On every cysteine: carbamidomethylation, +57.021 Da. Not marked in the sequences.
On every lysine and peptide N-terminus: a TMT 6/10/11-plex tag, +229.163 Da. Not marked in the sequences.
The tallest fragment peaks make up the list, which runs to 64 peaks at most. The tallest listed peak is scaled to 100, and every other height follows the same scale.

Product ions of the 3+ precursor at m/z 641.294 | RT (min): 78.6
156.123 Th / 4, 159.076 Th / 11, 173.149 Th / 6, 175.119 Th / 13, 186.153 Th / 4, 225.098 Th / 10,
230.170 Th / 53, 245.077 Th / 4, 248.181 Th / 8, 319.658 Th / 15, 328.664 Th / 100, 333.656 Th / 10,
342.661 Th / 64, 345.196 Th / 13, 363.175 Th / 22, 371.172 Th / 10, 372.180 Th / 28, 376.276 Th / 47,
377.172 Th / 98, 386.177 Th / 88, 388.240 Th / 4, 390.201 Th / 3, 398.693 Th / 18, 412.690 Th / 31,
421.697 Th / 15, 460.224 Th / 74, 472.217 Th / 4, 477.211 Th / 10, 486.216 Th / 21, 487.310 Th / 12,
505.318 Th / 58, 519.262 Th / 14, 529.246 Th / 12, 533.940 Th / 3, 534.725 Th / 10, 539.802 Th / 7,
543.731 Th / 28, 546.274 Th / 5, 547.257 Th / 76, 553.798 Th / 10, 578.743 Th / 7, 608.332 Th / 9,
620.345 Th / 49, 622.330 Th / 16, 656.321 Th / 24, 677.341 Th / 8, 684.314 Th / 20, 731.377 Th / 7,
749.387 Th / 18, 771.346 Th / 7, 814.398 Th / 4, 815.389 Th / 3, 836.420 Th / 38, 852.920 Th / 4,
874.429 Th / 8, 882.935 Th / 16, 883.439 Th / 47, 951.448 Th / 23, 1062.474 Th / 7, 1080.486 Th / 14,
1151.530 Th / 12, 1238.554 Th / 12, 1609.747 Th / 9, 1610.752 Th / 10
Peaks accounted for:
376.276,y1
505.318,y2
620.345,y3
749.387,y4
836.420,y5
951.448,y6
1080.486,y7
1151.530,y8
1238.554,y9
345.196,b1
460.224,b2
547.257,b3
684.314,b4
342.661,b4²⁺
771.346,b5
386.177,b5²⁺
421.697,b6²⁺
486.216,b7²⁺
543.731,b8²⁺
487.310,y2-H2O
731.377,y4-H2O
1062.474,y7-H2O
529.246,b3-H2O
333.656,b4-H2O²⁺
377.172,b5-H2O²⁺
412.690,b6-H2O²⁺
477.211,b7-H2O²⁺
534.725,b8-H2O²⁺
519.262,a3
656.321,a4
159.076,int. SA
225.098,int. SH
245.077,int. ED
230.170,intact tag
Candidates:
  DDSHSAEDSEDEK: firm
Formula: C71[13C]8H122N18[15N]2O35
Calculated mass: 1920.8591 Da
Explained intensity: 71%
From protein: Nuclear ubiquitous casein and cyclin-dependent kinase substrate 1 (NUCKS1, Q9H1E3)
Position in protein: 71-83
Neutral mass: 1920.860 Da
Order not fixed by the main ion series: none

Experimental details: The sample was taken from Homo sapiens. Sample conditions: material: lung tissue; clinical group: never-smoker lung adenocarcinoma without EGFR or ALK alteration; extract: tryptic peptides, high-pH reversed-phase fraction, global proteome; fraction: 12. The protease used was trypsin. Tandem mass spectra were obtained on Q Exactive by means of HCD fragmentation.